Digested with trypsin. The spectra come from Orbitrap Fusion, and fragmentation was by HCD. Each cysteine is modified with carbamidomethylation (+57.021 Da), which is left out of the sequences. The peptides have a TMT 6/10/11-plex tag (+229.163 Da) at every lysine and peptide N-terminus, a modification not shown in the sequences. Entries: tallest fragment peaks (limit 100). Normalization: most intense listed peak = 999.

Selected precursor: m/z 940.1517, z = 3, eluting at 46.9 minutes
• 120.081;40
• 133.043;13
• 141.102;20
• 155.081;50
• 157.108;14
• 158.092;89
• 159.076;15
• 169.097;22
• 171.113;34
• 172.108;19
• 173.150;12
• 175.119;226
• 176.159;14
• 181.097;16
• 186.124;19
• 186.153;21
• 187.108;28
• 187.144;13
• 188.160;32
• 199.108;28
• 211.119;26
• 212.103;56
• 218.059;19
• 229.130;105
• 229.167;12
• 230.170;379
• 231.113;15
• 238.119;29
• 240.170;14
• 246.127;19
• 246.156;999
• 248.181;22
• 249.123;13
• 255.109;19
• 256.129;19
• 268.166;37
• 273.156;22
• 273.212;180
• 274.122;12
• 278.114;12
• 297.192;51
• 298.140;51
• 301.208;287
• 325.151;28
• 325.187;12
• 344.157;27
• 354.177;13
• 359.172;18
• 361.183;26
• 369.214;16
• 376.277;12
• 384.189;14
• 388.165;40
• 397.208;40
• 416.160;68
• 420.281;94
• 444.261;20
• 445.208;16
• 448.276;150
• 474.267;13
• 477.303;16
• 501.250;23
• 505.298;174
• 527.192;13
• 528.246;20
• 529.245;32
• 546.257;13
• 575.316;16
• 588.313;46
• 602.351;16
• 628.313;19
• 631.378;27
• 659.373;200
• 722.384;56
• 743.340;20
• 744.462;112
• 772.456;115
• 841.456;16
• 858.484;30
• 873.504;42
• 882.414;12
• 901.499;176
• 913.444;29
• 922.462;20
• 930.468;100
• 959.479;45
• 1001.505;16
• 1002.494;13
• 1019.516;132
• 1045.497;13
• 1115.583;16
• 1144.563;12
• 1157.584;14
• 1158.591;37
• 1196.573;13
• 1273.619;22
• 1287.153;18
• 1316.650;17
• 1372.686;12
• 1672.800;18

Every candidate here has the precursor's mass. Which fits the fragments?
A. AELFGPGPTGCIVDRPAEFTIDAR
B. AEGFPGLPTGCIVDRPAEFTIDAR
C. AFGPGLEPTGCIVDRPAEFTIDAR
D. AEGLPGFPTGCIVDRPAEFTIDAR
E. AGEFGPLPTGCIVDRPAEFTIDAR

It is C, AFGPGLEPTGCIVDRPAEFTIDAR.

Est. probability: 99%
Interpreted peaks: F immonium = 120.081; C(cam) immonium = 133.043; internal PA-CO = 141.102; internal GP = 155.081; y1-H2O = 157.108; y1-NH3 = 158.092; internal TG = 159.076; internal PA = 169.097; internal GL = 171.113; y1 = 175.119; y3 2+ = 181.097; internal PT = 199.108; internal GPG = 212.103; internal GC = 218.059; y2-NH3 = 229.130; intact tag = 230.170; internal FT-H2O = 231.113; internal PTG-H2O = 238.119; internal CI-CO = 246.127; y2 = 246.156; internal FT = 249.123; internal PTG = 256.129; internal PGL = 268.166; a1 = 273.212; internal CI = 274.122; internal PAE = 298.140; b1 = 301.208; internal GPGL = 325.187; y3-NH3 = 344.157; internal FGPG = 359.172; y3 = 361.183; internal PGLE = 397.208; internal PTGC = 416.160; a2 = 420.281; internal PAEF = 445.208; b2 = 448.276; y4 = 474.267; a3 = 477.303; b3 = 505.298; internal PTGCI = 529.245; internal PAEFT = 546.257; y5 = 575.316; y10 2+ = 588.313; b4 = 602.351; internal PTGCIV = 628.313; a5 = 631.378; b5 = 659.373; y6 = 722.384; a6 = 744.462; b6 = 772.456; a7 = 873.504; b7 = 901.499; y8 = 922.462; y17 2+ = 959.479; y9-H2O = 1001.505; y9-NH3 = 1002.494; y9 = 1019.516; y21 2+ = 1157.584; y10-NH3 = 1158.591; y11-NH3 = 1273.619; b22 2+ = 1287.153; b11 = 1316.650; y12-NH3 = 1372.686